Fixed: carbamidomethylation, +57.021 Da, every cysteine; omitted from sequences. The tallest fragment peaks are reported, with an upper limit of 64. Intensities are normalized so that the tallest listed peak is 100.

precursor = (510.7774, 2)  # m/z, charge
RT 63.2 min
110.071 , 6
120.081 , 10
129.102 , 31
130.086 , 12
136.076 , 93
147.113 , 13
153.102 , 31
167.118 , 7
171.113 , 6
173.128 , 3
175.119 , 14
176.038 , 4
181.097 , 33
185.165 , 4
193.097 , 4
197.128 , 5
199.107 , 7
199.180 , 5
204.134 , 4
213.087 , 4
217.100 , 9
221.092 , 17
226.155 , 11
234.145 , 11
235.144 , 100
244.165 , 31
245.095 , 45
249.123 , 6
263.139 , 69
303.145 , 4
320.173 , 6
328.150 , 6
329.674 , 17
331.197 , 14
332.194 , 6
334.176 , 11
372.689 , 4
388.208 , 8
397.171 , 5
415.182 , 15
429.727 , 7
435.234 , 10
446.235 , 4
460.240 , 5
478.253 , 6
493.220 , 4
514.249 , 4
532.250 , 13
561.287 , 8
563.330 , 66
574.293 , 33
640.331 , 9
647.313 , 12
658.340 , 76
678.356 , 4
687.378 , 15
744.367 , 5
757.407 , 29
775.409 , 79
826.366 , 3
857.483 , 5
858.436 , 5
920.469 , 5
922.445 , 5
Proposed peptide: YGLIGANGAGK
Chance of being right: 0.99
Could also be: none
PTMs: none
Molecular formula: C45H73N13O14
Calculated mass: 1019.5400 Da
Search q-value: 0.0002
Order not fixed by the main ion series: G5-A6, G8-A9
Peaks accounted for: 129.102 y1-H2O, 130.086 y1-NH3, 136.076 imm(Y), 147.113 y1, 193.097 a2, 204.134 y2, 221.092 b2, 332.194 y4, 334.176 b3, 446.235 y5, 574.293 y7, 687.378 y8, 857.483 y10

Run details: Metaproteogenomic study of filamentous chemosynthetic microbial biofilms at a shallow-water CO2/H2S gas vent, comparing a young biofilm (grown 4 days on glass slides) with an established filament community on rocks. One sample of each stage was analysed by label-free metaproteomics, with metagenomes used for protein identification. Digestion: trypsin.